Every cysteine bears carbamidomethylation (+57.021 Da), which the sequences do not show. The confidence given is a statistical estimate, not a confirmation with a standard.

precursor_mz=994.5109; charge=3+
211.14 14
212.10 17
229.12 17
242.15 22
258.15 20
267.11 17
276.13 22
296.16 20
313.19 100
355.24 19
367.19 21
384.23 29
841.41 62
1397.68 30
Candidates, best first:
1. ALQALFQIDVSDIAVNEAIEHALDEEK, weak
Assignments: 841.41 y(7); 1397.68 y(12); 313.19 b(3); 384.23 b(4); 258.15 y(2)-H2O; 296.16 b(3)-NH3; 367.19 b(4)-NH3; 229.12 ID internal; 242.15 LQ internal; 276.13 FQ internal

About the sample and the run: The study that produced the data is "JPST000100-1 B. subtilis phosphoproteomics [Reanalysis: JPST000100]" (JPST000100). Biological source: Bacillus subtilis. Recorded for this sample: extract: phosphopeptide enrichment. The protease here was trypsin. Instrument = TripleTOF 5600.